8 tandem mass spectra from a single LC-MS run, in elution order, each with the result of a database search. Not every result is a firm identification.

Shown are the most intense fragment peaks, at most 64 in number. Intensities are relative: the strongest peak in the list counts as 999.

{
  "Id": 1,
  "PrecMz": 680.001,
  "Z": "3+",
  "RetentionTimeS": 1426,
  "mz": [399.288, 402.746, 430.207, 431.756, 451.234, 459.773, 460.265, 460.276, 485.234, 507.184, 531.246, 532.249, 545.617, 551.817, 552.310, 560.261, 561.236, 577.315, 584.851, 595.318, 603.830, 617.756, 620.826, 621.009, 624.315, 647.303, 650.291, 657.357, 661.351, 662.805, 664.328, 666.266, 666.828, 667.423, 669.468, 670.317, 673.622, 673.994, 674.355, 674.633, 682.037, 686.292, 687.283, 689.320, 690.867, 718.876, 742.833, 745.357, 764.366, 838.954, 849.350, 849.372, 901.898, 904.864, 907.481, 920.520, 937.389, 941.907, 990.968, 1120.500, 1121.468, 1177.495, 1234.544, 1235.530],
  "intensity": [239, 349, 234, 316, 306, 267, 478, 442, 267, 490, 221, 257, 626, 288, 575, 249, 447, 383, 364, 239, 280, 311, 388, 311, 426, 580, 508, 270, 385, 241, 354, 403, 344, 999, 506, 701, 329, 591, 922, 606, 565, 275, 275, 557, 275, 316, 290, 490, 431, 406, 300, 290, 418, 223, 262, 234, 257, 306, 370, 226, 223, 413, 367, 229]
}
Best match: RVLGQLHGGPSSC[Carbamidomethyl]SATGTN[Ammonia-loss]R
Assignment confidence: moderate, 70%
Ions assigned:
| m/z | ion |
|---|---|
| 402.746 | b7 2+ |
| 430.207 | y4 |
| 459.773 | b9 2+ |
| 531.246 | y5 |
| 551.817 | b11 2+ |
| 595.318 | b12 2+ |
| 617.756 | y13 2+ |
| 666.828 | b13-NH3 2+ |
| 667.423 | b6 |
| 673.994 | prec-H2O 3+ |
| 686.292 | y14 2+ |
| 689.320 | y7 |
| 742.833 | y15 2+ |
| 745.357 | b15-H2O 2+ |
| 849.350 | y8 |
| 1177.495 | y12 |

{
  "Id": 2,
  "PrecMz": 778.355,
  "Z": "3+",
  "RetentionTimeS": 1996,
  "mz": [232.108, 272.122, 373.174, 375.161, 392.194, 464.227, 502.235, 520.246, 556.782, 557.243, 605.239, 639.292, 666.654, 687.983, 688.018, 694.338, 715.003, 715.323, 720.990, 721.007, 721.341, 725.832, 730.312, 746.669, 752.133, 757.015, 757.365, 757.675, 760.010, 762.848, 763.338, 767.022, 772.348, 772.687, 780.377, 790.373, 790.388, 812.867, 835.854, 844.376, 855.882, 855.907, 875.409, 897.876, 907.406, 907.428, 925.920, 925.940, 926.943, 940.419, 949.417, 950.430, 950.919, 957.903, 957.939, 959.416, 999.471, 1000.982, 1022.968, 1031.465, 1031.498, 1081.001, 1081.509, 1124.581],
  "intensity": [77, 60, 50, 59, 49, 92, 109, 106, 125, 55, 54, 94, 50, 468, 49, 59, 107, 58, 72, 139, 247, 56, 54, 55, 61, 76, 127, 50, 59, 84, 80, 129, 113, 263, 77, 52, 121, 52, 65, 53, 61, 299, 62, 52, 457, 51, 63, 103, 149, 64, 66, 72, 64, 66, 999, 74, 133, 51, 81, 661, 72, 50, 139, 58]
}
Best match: GDVFTCSVM[Oxidation]HEALHNHYTQK
Assignment confidence: high, 85%
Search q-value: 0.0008
Ions assigned:
| m/z | ion |
|---|---|
| 272.122 | b3 |
| 464.227 | y7 2+ |
| 502.235 | b5-H2O |
| 520.246 | b5 |
| 605.239 | b6-H2O |
| 687.983 | y17 3+ |
| 721.007 | y18 3+ |
| 721.341 | y18 3+ isotope |
| 762.848 | y12 2+ |
| 763.338 | b14-H2O 2+ |
| 772.348 | b14 2+ |
| 772.687 | prec-NH3 3+ |
| 790.388 | y6 |
| 855.907 | y14 2+ |
| 875.409 | y15-CH4SO 2+ |
| 897.876 | b16 2+ |
| 907.406 | y15 2+ |
| 925.940 | y16-CH4SO 2+ |
| 949.417 | y16-NH3 2+ |
| 957.939 | y16 2+ |
| 999.471 | y17-CH4SO 2+ |
| 1022.968 | y17-NH3 2+ |
| 1031.465 | y17 2+ |
| 1081.001 | y18 2+ |

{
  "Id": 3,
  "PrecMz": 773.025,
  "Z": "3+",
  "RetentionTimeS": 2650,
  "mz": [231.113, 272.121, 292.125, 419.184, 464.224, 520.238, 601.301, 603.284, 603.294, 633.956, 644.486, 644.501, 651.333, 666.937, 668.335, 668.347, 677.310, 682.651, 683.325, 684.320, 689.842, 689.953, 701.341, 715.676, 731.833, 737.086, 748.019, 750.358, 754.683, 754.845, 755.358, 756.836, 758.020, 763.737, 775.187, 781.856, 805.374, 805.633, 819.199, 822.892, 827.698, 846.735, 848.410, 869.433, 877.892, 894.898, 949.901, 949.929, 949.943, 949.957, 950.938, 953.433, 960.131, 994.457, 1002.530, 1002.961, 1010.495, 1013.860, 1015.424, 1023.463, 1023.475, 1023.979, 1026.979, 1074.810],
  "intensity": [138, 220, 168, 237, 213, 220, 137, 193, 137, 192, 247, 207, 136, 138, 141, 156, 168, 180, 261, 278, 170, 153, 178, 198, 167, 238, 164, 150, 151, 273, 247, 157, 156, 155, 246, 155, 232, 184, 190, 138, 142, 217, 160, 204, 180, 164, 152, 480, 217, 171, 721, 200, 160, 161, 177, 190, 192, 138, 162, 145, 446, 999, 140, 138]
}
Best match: GDVFTCSVMHEALHNHYTQK
Assignment confidence: low, 50%
Ions assigned:
| m/z | ion |
|---|---|
| 272.121 | b3 |
| 419.184 | b4 |
| 464.224 | y7 2+ |
| 520.238 | b5 |
| 754.845 | y12 2+ |
| 949.929 | y16 2+ |
| 1023.475 | y17 2+ |
| 1023.979 | y17 2+ isotope |

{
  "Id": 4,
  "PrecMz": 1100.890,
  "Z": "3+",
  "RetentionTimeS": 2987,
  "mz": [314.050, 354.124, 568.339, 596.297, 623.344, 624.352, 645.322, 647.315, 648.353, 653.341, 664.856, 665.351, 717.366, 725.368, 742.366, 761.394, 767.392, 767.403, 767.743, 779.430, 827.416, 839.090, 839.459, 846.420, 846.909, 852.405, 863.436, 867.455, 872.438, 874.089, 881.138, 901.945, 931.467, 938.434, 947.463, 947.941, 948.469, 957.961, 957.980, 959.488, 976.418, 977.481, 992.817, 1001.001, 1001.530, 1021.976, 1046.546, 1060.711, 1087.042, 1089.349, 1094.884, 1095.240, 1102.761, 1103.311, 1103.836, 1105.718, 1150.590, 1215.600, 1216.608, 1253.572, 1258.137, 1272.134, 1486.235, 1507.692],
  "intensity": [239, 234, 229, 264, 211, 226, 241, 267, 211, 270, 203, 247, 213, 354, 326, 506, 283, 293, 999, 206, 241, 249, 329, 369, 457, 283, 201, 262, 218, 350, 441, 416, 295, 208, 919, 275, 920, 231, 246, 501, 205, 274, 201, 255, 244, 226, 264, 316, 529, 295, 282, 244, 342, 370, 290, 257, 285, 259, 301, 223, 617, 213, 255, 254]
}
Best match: NGFIQSLKDDPSQSANVLGEAQKLNDSQAPK isolated at M+1
Assignment confidence: very low, 25%
Ions assigned:
| m/z | ion |
|---|---|
| 645.322 | y6 |
| 647.315 | b6 |
| 872.438 | y8 |
| 957.980 | b18 2+ |
| 977.481 | b19-H2O 2+ |
| 1094.884 | prec-NH3 3+ |
| 1215.600 | b11 |
| 1216.608 | b11 isotope |

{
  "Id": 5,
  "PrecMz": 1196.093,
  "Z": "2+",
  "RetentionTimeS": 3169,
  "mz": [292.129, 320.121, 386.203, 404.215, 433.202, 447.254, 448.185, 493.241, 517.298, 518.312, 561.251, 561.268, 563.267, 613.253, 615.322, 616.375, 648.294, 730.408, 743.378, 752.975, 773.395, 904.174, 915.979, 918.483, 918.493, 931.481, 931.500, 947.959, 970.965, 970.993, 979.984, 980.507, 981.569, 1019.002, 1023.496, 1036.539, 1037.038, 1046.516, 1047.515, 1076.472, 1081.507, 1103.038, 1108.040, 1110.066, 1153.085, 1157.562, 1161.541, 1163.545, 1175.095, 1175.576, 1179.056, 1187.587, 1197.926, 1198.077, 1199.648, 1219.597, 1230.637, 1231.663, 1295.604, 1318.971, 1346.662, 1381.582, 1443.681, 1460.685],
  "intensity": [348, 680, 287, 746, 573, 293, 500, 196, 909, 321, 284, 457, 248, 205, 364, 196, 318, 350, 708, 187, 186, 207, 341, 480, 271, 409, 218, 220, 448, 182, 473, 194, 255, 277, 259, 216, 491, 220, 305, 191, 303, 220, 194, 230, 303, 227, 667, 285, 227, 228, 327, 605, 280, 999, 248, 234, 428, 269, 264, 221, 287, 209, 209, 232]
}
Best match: NGFIQSLK[Carbamyl]DDPSQSTNVLGEAK
Assignment confidence: very low, 30%
Ions assigned:
| m/z | ion |
|---|---|
| 386.203 | y4-H2O |
| 404.215 | y4 |
| 517.298 | y5 |
| 616.375 | y6 |
| 730.408 | y7 |
| 743.378 | b7-NH3 |
| 918.493 | y9 |
| 931.500 | b8 |
| 1037.038 | y19 2+ |
| 1046.516 | b9 |
| 1161.541 | b10 |
| 1187.587 | prec-NH3 2+ |
| 1230.637 | y12 |
| 1443.681 | y14-NH3 |
| 1460.685 | y14 |

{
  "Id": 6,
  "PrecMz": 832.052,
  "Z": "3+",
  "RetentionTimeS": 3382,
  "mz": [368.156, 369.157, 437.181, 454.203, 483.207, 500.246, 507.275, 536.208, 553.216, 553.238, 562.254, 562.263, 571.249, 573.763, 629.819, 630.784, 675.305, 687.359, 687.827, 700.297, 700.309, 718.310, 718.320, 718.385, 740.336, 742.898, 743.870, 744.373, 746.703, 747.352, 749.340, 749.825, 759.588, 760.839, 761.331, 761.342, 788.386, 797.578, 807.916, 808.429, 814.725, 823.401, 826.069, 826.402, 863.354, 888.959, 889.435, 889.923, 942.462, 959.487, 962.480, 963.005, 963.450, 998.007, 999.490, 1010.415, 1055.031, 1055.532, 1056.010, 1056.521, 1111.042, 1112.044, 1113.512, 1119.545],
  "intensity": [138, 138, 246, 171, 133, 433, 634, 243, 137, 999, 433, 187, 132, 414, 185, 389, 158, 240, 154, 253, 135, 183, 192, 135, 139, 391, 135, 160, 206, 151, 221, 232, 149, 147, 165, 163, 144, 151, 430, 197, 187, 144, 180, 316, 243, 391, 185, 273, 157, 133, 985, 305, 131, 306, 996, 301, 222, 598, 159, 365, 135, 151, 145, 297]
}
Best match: none found

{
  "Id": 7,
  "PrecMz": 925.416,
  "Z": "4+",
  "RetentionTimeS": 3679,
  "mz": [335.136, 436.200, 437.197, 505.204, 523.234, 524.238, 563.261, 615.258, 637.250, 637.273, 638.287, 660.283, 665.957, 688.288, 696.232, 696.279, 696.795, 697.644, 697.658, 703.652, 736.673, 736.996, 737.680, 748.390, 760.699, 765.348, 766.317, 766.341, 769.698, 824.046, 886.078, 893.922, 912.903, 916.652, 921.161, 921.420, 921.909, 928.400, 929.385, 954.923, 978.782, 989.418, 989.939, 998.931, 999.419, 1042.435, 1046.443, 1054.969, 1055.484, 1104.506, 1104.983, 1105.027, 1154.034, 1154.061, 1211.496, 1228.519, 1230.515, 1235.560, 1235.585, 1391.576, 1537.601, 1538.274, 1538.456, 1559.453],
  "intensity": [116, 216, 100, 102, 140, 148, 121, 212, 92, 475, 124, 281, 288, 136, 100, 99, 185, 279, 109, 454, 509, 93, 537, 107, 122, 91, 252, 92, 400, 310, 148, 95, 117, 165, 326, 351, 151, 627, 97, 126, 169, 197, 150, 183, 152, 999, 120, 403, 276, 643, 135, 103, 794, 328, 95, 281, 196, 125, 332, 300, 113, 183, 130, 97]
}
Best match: MYFLTAHHC[Carbamidomethyl]GMGTASTAASIVVYWNYQNSTC[Carbamidomethyl]R isolated at M+1
Assignment confidence: high, 90%
Protein match: Protease 1 (P15636)
Ions assigned:
| m/z | ion |
|---|---|
| 436.200 | y3 |
| 523.234 | y4 |
| 524.238 | y4 isotope |
| 563.261 | internal-VYWN |
| 637.273 | y5 |
| 665.957 | b19 3+ |
| 703.652 | b20 3+ |
| 736.673 | b21 3+ |
| 769.698 | b22 3+ |
| 824.046 | b23 3+ |
| 886.078 | b24 3+ |
| 928.400 | y7 |
| 954.923 | b18 2+ |
| 989.418 | b19-H2O 2+ |
| 1042.435 | y8 |
| 1054.969 | b20 2+ |
| 1104.506 | b21 2+ |
| 1154.034 | b22 2+ |
| 1211.496 | y9-NH3 |
| 1228.519 | y9 |
| 1235.560 | b23 2+ |
| 1391.576 | y10 |

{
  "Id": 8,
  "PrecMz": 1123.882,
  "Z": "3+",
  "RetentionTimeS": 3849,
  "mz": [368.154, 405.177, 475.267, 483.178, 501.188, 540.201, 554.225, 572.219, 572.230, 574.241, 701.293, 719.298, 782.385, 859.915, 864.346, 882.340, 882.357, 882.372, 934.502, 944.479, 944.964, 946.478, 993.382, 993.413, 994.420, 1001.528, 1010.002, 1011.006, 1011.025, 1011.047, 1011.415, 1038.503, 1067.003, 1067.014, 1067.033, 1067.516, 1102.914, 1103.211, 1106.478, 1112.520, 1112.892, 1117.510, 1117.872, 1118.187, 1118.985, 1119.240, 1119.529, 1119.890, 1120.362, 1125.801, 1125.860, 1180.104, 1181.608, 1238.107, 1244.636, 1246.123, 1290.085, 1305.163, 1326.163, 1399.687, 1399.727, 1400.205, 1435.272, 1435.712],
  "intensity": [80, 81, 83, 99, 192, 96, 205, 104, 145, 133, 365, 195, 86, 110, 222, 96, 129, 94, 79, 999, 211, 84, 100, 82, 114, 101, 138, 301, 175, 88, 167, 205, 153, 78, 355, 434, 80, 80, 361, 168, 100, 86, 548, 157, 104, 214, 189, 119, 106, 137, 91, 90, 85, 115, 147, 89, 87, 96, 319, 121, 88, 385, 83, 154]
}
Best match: EQQN[Deamidated]AFYEILNMPNLNEEQRN[Deamidated]GFIQSLK
Assignment confidence: low, 50%
Could also be: EQQN[Deamidated]AFYEILNMPNLNEEQ[Deamidated]RNGFIQSLK, very low, 5%; EQQN[Deamidated]AFYEILNMPNLN[Deamidated]EEQRNGFIQSLK, very low, 5%; EQQN[Deamidated]AFYEILNMPNLNEEQRNGFIQ[Deamidated]SLK, very low, 5%
The site of the modification is ambiguous.
Ions assigned, taking the likeliest candidate:
| m/z | ion |
|---|---|
| 368.154 | b3-H2O |
| 483.178 | b4-H2O |
| 501.188 | b4 |
| 554.225 | b5-H2O |
| 572.230 | b5 |
| 701.293 | b6-H2O |
| 719.298 | b6 |
| 782.385 | y13 2+ |
| 864.346 | b7-H2O |
| 882.357 | b7 |
| 944.479 | y16 2+ |
| 993.382 | b8-H2O |
| 1010.002 | y17 2+ |
| 1011.415 | b8 |
| 1067.014 | y18 2+ |
| 1106.478 | b9-H2O |
| 1117.872 | prec-H2O 3+ |
| 1118.187 | prec-NH3 3+ |
| 1180.104 | y20 2+ |
| 1244.636 | y21 2+ |
| 1326.163 | y22 2+ |
| 1399.687 | y23 2+ |

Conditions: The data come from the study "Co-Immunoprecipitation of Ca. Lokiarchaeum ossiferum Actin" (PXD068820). Taxonomy: Candidatus Lokiarchaeum ossiferum. The study asks which proteins interact with the archaeal actin homologue (Lokiactin) in the Asgard archaeon Candidatus Lokiarchaeum ossiferum, as part of work on actin-dependent protrusion dynamics and crawling motility. Formaldehyde-crosslinked enrichment cultures were lysed, and Lokiactin complexes were immunoprecipitated with an anti-Lokiactin antibody, with IgG beads as the negative control, in replicate pull-downs. Sample conditions: material: formaldehyde-crosslinked cell lysate; treatment: anti-Lokiactin antibody pull-down; extract: immunoprecipitation, on-bead digest. Peptides were generated by digestion with trypsin. The instrument used was timsTOF HT.